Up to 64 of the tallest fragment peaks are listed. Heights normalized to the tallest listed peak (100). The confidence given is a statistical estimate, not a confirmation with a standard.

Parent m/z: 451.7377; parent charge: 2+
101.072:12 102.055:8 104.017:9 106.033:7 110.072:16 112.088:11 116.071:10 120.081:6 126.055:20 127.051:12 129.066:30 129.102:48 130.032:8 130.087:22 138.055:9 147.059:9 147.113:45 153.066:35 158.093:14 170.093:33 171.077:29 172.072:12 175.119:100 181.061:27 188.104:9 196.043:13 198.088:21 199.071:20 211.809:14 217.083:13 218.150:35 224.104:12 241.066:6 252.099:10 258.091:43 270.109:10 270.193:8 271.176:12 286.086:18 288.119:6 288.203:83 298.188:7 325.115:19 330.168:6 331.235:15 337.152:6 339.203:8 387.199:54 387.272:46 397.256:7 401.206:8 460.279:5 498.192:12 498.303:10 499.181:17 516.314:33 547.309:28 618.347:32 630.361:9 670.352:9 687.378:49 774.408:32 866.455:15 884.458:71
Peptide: QSGNEVLR 0.99
Calculated monoisotopic mass: 901.4617 Da | Error: -1.0 ppm | Matched intensity: 38% | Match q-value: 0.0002 | Residues whose order the peaks leave open: none
Peak annotations: 175.119: y1 | 288.203: y2 | 687.378: y6 | 387.272: y3 | 516.314: y4 | 774.408: y7 | 198.088: b2-H2O | 199.071: b2-NH3 | 499.181: b5-NH3 | 158.093: y1-NH3 | 101.072: a1 | 271.176: y2-NH3 | 498.192: b5-H2O | 112.088: immonium R-NH3 | 498.303: y4-H2O | 630.361: y5 | 188.104: a2 | 670.352: y6-NH3 | 270.193: y2-H2O | 102.055: immonium E

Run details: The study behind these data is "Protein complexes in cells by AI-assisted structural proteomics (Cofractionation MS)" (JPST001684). The sample is from Bacillus subtilis subsp. subtilis str. 168. Recorded for this sample: strain: 168. The protease used was trypsin. The mass spectrometer used for acquisition was Q Exactive.